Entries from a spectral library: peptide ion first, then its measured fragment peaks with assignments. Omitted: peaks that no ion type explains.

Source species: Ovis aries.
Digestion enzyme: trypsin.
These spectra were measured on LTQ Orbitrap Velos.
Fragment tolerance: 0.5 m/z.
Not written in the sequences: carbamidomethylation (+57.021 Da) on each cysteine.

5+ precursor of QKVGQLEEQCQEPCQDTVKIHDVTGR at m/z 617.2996
240.2, 159 (b2-NH3); 432.4, 106 (y4); 433.4, 40 (y4 M+1); 542.9, 438 (y14³⁺); 547.4, 142 (y5); 548.4, 47 (y5 M+1); 563.7, 144 (y10²⁺); 637.5, 125 (b6-NH3);
682.0, 139 (y17³⁺); 684.5, 172 (y6); 685.5, 95 (y6 M+1); 729.6, 94 (b12²⁺); 766.6, 119 (b7-NH3); 767.6, 54 (b7-NH3 M+1); 797.5, 48 (y7); 813.7, 554 (y14²⁺);
848.5, 1000 (y21³⁺); 1024.7, 53 (y9)
Confidence: 99%

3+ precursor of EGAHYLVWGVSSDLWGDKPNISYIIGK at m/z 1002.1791
317.2, 321 (y3); 430.4, 168 (y4); 558.3, 328 (b5); 567.1, 504 (y10²⁺); 593.5, 129 (y5); 643.4, 182 (a6); 671.4, 527 (b6); 680.5, 459 (y6);
681.5, 162 (y6 M+1); 752.4, 704 (b7-H2O); 753.4, 145 (b7-H2O M+1); 770.5, 781 (b7); 771.4, 275 (b7 M+1); 793.5, 117 (y7); 802.7, 374 (y14²⁺); 903.5, 165 (y16²⁺);
947.5, 434 (y17²⁺); 956.6, 617 (b8); 957.7, 321 (b8 M+1); 1004.7, 314 (y9); 1005.8, 227 (y9 M+1); 1025.1, 276 (y19²⁺); 1094.6, 257 (b10-H2O); 1109.3, 191 (y20-H2O²⁺);
1118.4, 1000 (y20²⁺); 1132.9, 381 (y10); 1133.9, 118 (y10 M+1); 1167.7, 404 (y21²⁺); 1197.9, 225 (b22-H2O²⁺); 1224.5, 616 (y22²⁺); 1247.8, 130 (y11); 1286.8, 124 (y12-H2O or b12);
1304.9, 521 (y12); 1306.0, 585 (y23²⁺); 1490.9, 334 (y13); 1492.0, 288 (y13 M+1); 1514.9, 239 (b14); 1701.0, 219 (b15 or y15-H2O)
Confidence: 99%

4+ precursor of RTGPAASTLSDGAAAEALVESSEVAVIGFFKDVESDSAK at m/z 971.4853
593.8, 142 (b13²⁺); 764.9, 202 (b17²⁺); 821.3, 223 (b18²⁺); 837.7, 132 (b9-H2O); 855.5, 247 (b9); 861.9, 258 (b19-H2O²⁺); 870.8, 684 (b19²⁺); 926.4, 175 (b20-H2O²⁺);
935.3, 359 (b20²⁺); 978.9, 346 (b21²⁺ or y9); 1008.5, 854 (y19²⁺); 1073.0, 729 (y20²⁺); 1086.9, 218 (b23²⁺); 1122.3, 1000 (y21²⁺); 1125.8, 220 (y10); 1178.8, 123 (y22²⁺);
1214.4, 172 (y23²⁺); 1246.7, 179 (b38³⁺); 1279.1, 344 (y24²⁺); 1314.4, 280 (y25²⁺); 1329.9, 432 (y12); 1443.0, 480 (y13); 1443.9, 240 (y13 M+1); 1542.1, 104 (y14)
Confidence: 99%

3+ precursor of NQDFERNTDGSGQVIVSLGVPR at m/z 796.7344
272.2, 281 (y2); 371.3, 301 (y3); 372.4, 87 (y3 M+1); 428.3, 535 (y4); 429.4, 91 (y4 M+1); 541.4, 214 (y5); 542.4, 68 (y5 M+1); 628.5, 547 (y6);
629.5, 170 (y6 M+1); 725.4, 251 (b13²⁺); 727.5, 702 (y7); 728.4, 194 (y7 M+1); 822.6, 159 (y8-H2O or b15-H2O²⁺); 831.7, 298 (b15²⁺); 840.6, 1000 (y8); 841.7, 302 (y8 M+1);
915.6, 155 (b17-H2O²⁺); 924.4, 98 (b17²⁺); 939.7, 191 (y9); 940.8, 95 (y9 M+1); 942.8, 65 (y18²⁺); 972.2, 369 (b18-H2O²⁺); 981.3, 296 (b18²⁺); 1009.8, 859 (b19²⁺);
1050.7, 163 (y10-NH3 or b20-NH3²⁺); 1059.3, 985 (b20²⁺); 1073.9, 113 (y20²⁺); 1120.6, 105 (b9)
Confidence: 99%

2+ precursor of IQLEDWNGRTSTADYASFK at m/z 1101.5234
381.3, 267 (y3); 382.2, 73 (y3 M+1); 452.2, 128 (y4); 597.4, 132 (y5-H2O); 615.4, 793 (y5); 616.4, 205 (y5 M+1); 730.5, 195 (y6); 731.6, 81 (y6 M+1);
785.6, 67 (b6); 801.5, 130 (y7); 802.7, 405 (y14²⁺); 860.1, 116 (y15²⁺); 871.6, 130 (a7); 881.6, 71 (b7-H2O); 902.7, 150 (y8); 924.8, 209 (y16²⁺);
989.5, 364 (y9); 990.5, 145 (y9 M+1); 1072.6, 76 (y10-H2O); 1112.8, 125 (b9); 1213.8, 87 (b10); 1214.8, 84 (b10 M+1); 1282.8, 67 (b11-H2O); 1300.8, 71 (b11);
1303.9, 124 (y12); 1401.9, 72 (b12); 1418.0, 103 (y13); 1472.9, 386 (b13); 1473.9, 164 (b13 M+1); 1569.9, 127 (b14-H2O); 1587.9, 1000 (b14); 1588.9, 982 (b14 M+1);
1603.9, 274 (y14); 1604.9, 142 (y14 M+1); 1718.9, 91 (y15); 1751.1, 277 (b15); 1822.1, 305 (b16); 1823.1, 390 (b16 M+1); 1891.0, 74 (b17-H2O); 1909.2, 152 (b17);
1910.1, 127 (b17 M+1)
Confidence: 99%

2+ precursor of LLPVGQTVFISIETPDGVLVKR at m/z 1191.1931
515.4, 70 (y4); 608.5, 45 (b6); 671.5, 674 (y6); 672.6, 233 (y6 M+1); 709.5, 38 (b7); 780.5, 36 (a8); 790.6, 48 (b8-H2O); 791.6, 51 (b8-NH3);
808.6, 78 (b8); 809.7, 35 (b8 M+1); 883.6, 473 (y8); 884.6, 211 (y8 M+1); 937.8, 62 (b9-H2O); 955.6, 128 (b9); 967.7, 41 (y9-NH3); 984.7, 486 (y9);
985.7, 181 (y9 M+1); 1050.9, 102 (b10-H2O); 1068.8, 107 (b10); 1078.4, 594 (y20²⁺); 1095.7, 55 (y10-H2O); 1113.7, 492 (y10); 1114.8, 243 (y10 M+1); 1137.8, 34 (b11-H2O);
1226.8, 292 (y11); 1227.9, 202 (y11 M+1); 1295.8, 68 (y12-H2O); 1313.9, 1000 (y12); 1314.9, 618 (y12 M+1); 1398.0, 49 (b13); 1398.9, 40 (b13 M+1); 1409.0, 35 (y13-H2O);
1426.9, 348 (y13); 1428.1, 264 (y13 M+1); 1499.1, 63 (b14); 1574.1, 648 (y14); 1575.1, 483 (y14 M+1); 1673.1, 135 (y15); 1674.2, 93 (y15 M+1); 1774.3, 82 (y16);
1775.3, 87 (y16 M+1)
Confidence: 99%